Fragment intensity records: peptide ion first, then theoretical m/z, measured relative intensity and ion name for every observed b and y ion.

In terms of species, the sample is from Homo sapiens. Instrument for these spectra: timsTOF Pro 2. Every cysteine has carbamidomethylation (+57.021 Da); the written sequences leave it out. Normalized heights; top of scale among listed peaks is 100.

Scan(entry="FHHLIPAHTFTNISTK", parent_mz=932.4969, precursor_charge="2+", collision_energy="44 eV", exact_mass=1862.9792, ions={335.193: (100, "y3"), 422.194: (94, "b3"), 535.278: (80, "b4"), 648.362: (80, "b5"), 663.367: (70, "y6"), 810.436: (48, "y7"), 911.483: (53, "y8"), 1048.542: (55, "y9"), 1216.632: (72, "y11"), 1329.716: (30, "y12")})

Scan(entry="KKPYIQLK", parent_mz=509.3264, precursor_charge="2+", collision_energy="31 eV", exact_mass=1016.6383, ions={388.255: (80, "y3"), 501.340: (56, "y4"), 664.403: (73, "y5"), 761.456: (100, "y6"), 871.540: (70, "b7"), 889.551: (56, "y7")})

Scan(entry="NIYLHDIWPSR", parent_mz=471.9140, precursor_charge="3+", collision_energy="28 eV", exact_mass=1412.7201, ions={359.204: (100, "y3"), 455.730: (45, "y7++"), 512.272: (73, "y8++"), 545.283: (43, "y4"), 593.804: (46, "y9++"), 641.341: (22, "b5"), 650.346: (45, "y10++"), 658.367: (24, "y5"), 756.367: (85, "b6"), 773.394: (45, "y6"), 910.453: (43, "y7"), 1023.537: (22, "y8")})